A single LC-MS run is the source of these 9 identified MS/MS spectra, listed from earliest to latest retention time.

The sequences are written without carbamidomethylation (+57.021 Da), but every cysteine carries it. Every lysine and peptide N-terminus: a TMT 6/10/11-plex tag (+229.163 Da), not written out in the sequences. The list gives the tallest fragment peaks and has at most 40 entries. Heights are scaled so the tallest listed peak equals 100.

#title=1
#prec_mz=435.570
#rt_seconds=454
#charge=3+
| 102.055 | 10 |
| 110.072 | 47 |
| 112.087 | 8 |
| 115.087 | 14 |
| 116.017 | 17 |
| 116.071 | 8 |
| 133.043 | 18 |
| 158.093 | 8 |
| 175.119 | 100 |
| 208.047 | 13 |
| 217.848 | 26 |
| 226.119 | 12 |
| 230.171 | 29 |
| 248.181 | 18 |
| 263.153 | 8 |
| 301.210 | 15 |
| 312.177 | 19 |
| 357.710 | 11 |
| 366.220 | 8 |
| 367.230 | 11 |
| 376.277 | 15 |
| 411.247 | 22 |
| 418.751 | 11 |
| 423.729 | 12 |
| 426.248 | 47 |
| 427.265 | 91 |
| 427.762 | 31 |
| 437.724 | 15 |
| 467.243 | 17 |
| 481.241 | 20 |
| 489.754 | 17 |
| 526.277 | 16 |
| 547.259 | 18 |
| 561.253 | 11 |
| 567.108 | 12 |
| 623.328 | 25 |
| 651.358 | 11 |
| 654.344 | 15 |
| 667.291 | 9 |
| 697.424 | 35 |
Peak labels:
102.06: immonium E
110.07: immonium H
112.09: immonium R-NH3
158.09: y1-NH3
175.12: y1
230.17: intact tag
263.15: b3^2
367.23: b1
426.25: y4
651.36: y6
654.34: b4
Possible sequences: {"HASEPQPGPR": "99%"}
PTMs: only the fixed ones; Molecular formula: C53[13C]4H90N17[15N]O17; From protein: Discs, large (Drosophila) homolog-associated protein 3, isoform CRA_b (Dlgap3, A6ISC6); Order not shown by the fragments: A2-S3, P5-Q6, P7-P9

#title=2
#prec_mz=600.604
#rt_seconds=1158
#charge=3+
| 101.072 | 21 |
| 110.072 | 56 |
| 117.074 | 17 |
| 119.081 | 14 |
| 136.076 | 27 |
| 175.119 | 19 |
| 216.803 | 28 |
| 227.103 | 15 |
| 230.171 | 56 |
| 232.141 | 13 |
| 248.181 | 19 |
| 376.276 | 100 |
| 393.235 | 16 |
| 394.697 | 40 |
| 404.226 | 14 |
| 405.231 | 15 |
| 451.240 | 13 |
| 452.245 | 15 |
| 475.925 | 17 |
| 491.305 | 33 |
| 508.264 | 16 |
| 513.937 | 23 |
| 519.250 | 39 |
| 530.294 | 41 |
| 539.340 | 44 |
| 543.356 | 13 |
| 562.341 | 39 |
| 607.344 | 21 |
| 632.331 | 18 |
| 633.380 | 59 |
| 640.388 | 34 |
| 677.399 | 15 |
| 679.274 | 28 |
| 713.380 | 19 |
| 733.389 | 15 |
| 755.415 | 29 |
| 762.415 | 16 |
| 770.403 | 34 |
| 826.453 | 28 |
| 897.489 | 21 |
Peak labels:
175.12: y1
230.17: intact tag
232.14: y2
404.23: y4
632.33: y6
679.27: b3
733.39: y7
Possible sequences: {"CECPSGM(ox)TLDATGR": "90%"}
PTMs: oxidation on M7; Molecular formula: C67[13C]4H119N20[15N]O27S3; From protein: Fibrillin-1 (Fbn1, A6HPX0); Order not shown by the fragments: C1-C3, P4-M7, L9-D10, A11-T12

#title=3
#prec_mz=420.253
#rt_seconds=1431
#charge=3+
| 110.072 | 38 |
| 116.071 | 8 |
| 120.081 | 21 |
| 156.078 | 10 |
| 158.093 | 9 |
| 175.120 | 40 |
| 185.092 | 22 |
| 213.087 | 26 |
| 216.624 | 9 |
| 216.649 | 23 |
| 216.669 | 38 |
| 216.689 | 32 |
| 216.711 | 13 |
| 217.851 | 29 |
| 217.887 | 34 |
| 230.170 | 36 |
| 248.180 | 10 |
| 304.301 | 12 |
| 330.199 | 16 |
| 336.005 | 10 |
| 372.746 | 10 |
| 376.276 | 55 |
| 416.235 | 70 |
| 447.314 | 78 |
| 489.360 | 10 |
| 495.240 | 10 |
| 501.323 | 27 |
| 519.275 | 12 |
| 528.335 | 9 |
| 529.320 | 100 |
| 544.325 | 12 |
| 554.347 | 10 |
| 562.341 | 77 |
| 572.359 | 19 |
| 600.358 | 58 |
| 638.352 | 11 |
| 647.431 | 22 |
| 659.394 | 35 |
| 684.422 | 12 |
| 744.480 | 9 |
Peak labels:
185.09: internal-PD-CO
213.09: internal-PD
230.17: intact tag
330.20: y4^2
376.28: y1
416.24: b2
447.31: y2
501.32: a3
529.32: b3
544.33: y3-H2O
562.34: y3
572.36: a4
600.36: b4
659.39: y4
Possible sequences: {"GELAPDAK": "99%"}
PTMs: only the fixed ones; Molecular formula: C50[13C]8H97N11[15N]2O17; From protein: Galectin-1 (Lgals1, P11762); Order not shown by the fragments: G1-E2

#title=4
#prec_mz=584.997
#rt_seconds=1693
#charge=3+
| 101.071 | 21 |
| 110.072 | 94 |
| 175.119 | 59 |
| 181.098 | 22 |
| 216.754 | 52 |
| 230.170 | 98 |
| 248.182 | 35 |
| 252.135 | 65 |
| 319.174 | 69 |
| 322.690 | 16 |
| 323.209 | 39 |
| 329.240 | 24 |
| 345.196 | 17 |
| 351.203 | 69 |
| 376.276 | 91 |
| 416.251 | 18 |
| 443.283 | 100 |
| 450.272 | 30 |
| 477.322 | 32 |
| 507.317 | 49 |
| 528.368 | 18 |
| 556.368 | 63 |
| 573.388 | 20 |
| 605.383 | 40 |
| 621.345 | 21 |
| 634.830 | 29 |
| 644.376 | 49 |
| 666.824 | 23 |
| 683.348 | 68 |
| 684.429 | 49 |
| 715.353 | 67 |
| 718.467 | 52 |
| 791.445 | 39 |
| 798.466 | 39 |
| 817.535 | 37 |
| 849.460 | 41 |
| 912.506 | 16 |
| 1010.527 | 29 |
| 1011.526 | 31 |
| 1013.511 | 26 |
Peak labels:
110.07: immonium H
230.17: intact tag
376.28: y1
416.25: b3^2
791.45: y4
Possible sequences: {"KEDMMFHK": "85%", "none of these": "15%"}
PTMs: only the fixed ones; Molecular formula: C70[13C]12H132N15[15N]3O19S2; From protein: Adenylate cyclase type 6 (Adcy6, Q03343); Order not shown by the fragments: K1-D3, M5-H7

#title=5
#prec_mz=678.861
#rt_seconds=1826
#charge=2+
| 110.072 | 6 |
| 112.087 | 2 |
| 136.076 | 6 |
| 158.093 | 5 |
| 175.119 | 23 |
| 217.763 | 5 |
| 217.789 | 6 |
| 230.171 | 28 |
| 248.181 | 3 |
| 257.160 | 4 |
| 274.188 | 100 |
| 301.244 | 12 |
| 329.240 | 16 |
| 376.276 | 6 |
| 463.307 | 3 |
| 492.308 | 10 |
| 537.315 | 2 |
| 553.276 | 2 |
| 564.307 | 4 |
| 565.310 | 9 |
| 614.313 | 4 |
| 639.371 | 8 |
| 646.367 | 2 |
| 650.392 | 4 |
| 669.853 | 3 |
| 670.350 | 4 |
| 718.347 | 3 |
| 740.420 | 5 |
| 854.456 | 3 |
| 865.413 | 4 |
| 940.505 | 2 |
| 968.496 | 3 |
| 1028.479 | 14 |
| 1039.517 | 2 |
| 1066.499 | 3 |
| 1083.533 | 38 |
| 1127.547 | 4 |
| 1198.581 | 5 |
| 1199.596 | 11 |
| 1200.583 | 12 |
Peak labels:
112.09: immonium R-NH3
136.08: immonium Y
158.09: y1-NH3
175.12: y1
230.17: intact tag
257.16: y2-NH3
274.19: y2
301.24: a1
329.24: b1
492.31: b2
639.37: b3
669.85: precursor-H2O^2
670.35: precursor-NH3^2
718.35: y6
740.42: b4
854.46: b5
865.41: y7
940.51: a6
968.50: b6
1028.48: y8
1066.50: b7-NH3
1083.53: b7
Possible sequences: {"VYFTNNDVR": "99%"}
PTMs: only the fixed ones; Molecular formula: C58[13C]4H94N15[15N]O18; From protein: Coxsackie virus and adenovirus receptor-like 1 (Cxadrl1, G3V9H2); Order not shown by the fragments: none

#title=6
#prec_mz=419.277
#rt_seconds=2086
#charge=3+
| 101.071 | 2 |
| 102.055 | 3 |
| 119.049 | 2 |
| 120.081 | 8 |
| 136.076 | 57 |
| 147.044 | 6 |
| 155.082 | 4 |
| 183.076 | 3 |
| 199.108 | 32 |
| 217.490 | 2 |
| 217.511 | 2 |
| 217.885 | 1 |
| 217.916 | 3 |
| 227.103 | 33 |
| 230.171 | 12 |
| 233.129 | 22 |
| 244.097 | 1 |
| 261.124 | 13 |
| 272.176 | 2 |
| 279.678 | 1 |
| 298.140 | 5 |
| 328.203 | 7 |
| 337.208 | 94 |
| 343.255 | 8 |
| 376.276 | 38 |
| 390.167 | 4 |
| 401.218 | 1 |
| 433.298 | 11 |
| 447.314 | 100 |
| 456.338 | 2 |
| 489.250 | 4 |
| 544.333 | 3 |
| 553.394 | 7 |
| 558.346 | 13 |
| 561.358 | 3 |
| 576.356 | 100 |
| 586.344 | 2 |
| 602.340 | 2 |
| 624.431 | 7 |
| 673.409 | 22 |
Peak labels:
101.07: immonium Q
230.17: intact tag
343.26: b1
376.28: y1
433.30: y2
544.33: y3-NH3
553.39: b3
561.36: y3
624.43: b4
Possible sequences: {"LPLAAQGK": "90%"}
PTMs: only the fixed ones; Molecular formula: C52[13C]8H104N12[15N]2O14; From protein: Ubiquitin-protein ligase E3A (Ube3a, A0ABK0L068); Order not shown by the fragments: P2-L3

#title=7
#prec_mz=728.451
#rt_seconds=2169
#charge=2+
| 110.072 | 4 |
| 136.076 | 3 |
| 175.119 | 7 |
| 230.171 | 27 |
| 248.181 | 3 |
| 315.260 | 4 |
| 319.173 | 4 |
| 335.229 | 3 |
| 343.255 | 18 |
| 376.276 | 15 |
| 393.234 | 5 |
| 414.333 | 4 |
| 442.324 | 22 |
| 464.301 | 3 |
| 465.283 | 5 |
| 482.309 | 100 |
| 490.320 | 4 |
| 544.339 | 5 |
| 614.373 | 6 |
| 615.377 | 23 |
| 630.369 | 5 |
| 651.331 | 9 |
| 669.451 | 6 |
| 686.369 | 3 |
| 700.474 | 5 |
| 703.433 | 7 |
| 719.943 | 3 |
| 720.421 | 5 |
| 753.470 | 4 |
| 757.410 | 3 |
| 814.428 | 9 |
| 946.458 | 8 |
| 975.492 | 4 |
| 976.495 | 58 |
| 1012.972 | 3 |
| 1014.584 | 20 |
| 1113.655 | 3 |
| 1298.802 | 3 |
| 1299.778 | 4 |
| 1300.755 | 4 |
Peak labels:
230.17: intact tag
315.26: a1
343.26: b1
376.28: y1
414.33: a2
442.32: b2
490.32: y2
703.43: y4
719.94: precursor-NH3^2
753.47: b5
1014.58: y7
1113.66: y8
Possible sequences: {"LVPVDNVNK": "99%"}
PTMs: only the fixed ones; Molecular formula: C60[13C]8H116N14[15N]2O18; From protein: Plexin-A3 (Plxna3, D3ZPX4); Order not shown by the fragments: P3-D5, N6-V7
Another precursor seems to contribute: SPSGGAAGPLLTPSQSLDGSR/3 at m/z 728.72, with y1 175.12, y3 319.17, b6 686.37, b7 757.41, b8 814.43, y9 946.46

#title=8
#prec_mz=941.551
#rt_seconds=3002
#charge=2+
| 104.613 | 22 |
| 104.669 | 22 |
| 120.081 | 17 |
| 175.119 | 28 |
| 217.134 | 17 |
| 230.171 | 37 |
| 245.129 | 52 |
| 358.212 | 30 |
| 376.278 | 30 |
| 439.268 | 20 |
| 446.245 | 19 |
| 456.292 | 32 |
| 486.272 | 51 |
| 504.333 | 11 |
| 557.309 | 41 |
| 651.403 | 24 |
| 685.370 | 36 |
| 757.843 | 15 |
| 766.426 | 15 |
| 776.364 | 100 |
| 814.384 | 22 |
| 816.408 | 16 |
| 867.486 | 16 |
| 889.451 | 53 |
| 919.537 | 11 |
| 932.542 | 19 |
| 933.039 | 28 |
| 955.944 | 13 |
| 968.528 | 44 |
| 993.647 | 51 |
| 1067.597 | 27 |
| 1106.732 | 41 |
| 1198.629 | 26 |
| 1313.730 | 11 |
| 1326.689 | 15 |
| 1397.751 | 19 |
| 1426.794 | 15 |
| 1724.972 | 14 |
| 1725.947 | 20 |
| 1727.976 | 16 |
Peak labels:
175.12: y1
230.17: intact tag
439.27: y4-NH3
446.25: b2
456.29: y4
776.36: b5
889.45: b6
932.54: precursor-H2O^2
933.04: precursor-NH3^2
993.65: y9
1106.73: y10
1313.73: b10
1426.79: b11
Possible sequences: {"SENTDIPTLLIPAIR": "90%"}
PTMs: only the fixed ones; Molecular formula: C81[13C]4H145N20[15N]O26; From protein: Heparan sulfate proteoglycan 2 (Hspg2, F1LTJ5); Order not shown by the fragments: S1-E2, N3-D5, P7-L10, P12-I14

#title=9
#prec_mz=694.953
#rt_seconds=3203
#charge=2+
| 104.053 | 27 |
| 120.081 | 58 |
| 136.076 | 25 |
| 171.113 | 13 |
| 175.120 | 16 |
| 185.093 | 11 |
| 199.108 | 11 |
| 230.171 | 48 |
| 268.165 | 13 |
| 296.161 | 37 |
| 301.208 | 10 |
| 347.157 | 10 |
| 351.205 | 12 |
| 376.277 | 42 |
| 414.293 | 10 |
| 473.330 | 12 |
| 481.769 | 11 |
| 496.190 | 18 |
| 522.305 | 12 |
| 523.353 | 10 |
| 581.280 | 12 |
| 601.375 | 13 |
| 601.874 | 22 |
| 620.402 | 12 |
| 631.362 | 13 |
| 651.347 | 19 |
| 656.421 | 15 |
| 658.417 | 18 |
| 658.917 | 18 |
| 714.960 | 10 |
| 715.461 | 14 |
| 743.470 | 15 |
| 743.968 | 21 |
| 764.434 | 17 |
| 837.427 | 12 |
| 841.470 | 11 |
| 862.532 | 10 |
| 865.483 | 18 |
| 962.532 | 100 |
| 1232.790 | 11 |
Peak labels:
104.05: immonium M
230.17: intact tag
301.21: b1
376.28: y1
414.29: b2
620.40: y3
656.42: b4
862.53: y5
Possible sequences: {"ALLEIIMK": "99%"}
PTMs: only the fixed ones; Molecular formula: C59[13C]8H119N11[15N]2O15S; Order not shown by the fragments: I6-M7

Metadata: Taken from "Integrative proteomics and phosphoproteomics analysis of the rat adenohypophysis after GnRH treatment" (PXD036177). Sample: Rattus norvegicus. Protease for the digest: trypsin. Peptides were fragmented with HCD and the spectra were recorded on Q Exactive HF.